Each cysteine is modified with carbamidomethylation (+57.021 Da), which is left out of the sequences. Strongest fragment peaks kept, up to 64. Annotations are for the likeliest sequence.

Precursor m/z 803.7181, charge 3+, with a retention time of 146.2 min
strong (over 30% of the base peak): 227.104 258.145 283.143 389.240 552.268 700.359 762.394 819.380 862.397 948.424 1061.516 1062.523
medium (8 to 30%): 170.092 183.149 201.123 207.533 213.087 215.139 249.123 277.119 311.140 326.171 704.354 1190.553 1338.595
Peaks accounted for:
213.087	int. PD
227.104	int. PE
249.123	int. FE-CO
258.145	y2-H2O+
277.119	int. FE
283.143	a2+
311.140	b2+
326.171	int. PDL
389.240	y3+
552.268	int. PEPDL
704.354	y5+
819.380	y6+
862.397	b7+
948.424	y7+
1061.516	y8+
1062.523	y8+ isotope
1190.553	y9+
Best match: YFPEPDLPIFEIEDEWIEK
Reliability: probable, 90%
Also possible: none
Elemental formula: C116H161N21O35
Precursor mass error: -5.8 ppm
Intensity explained: 75%
Bonds covered: 8 of 18
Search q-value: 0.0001
From protein: Aspartyl/glutamyl-tRNA(Asn/Gln) amidotransferase subunit B (gatB, Q8DSG6)
Position in protein: 271-289
Neutral mass: 2408.132 Da

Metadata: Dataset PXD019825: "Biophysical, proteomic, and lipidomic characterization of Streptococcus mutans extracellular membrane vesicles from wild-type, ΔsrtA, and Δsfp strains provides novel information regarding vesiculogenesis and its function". Sample source (organism): Streptococcus mutans serotype C. Sample conditions: material: cytoplasmic membrane; medium: Terleckyj defined medium; genotype: sfp deletion. Proteins were cut into peptides with trypsin. Tandem mass spectra were obtained on Q Exactive HF.